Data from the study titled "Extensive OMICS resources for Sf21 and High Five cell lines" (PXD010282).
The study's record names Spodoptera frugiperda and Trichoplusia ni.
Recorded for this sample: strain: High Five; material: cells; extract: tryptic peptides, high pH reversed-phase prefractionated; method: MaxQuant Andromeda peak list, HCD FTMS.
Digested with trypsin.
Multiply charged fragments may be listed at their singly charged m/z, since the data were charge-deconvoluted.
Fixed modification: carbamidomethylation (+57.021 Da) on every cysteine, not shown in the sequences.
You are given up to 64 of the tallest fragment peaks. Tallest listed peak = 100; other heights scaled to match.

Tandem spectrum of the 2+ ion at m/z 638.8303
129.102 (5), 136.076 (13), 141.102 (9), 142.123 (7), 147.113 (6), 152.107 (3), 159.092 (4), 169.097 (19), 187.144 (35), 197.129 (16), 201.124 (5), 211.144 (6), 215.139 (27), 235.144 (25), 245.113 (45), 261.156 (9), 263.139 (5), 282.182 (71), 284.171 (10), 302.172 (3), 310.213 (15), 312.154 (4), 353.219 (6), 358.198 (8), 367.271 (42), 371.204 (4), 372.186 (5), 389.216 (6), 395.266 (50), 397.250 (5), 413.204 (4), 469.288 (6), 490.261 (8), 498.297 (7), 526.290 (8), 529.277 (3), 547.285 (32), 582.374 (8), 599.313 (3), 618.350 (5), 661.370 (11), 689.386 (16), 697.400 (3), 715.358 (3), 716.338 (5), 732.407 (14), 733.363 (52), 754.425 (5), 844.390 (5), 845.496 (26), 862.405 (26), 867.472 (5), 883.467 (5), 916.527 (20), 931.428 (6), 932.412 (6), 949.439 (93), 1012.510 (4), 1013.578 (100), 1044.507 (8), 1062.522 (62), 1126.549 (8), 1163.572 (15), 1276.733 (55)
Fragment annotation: 129.102 = y1-H2O; 147.113 = y1; 159.092 = immonium W; 187.144 = a2; 197.129 = b2-H2O; 201.124 = internal LS; 215.139 = b2; 261.156 = y2; 302.172 = internal TLS; 310.213 = b3-H2O; 371.204 = y3-H2O; 372.186 = y3-NH3; 389.216 = y3; 490.261 = y4; 526.290 = b5-H2O; 529.277 = y5-H2O; 547.285 = y5; 715.358 = y6-H2O; 716.338 = y6-NH3; 733.363 = y6; 844.390 = y7-H2O; 862.405 = y7; 931.428 = y8-H2O; 932.412 = y8-NH3; 949.439 = y8; 1044.507 = y9-H2O; 1062.522 = y9; 1163.572 = y10
Putative IDs:
1. LTLSEWGTQNK (0.99)
Modified residues: none; Chemical formula: C56H89N15O19; Calculated mass: 1275.6459 Da; Precursor error: +0.1 ppm; Bond coverage: 10 of 10; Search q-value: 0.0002; Source protein: GCS light chain (LOC113494198, A0A7E5VIQ1); Location: 39-49; Species: Trichoplusia ni; Order not fixed by the main ion series: none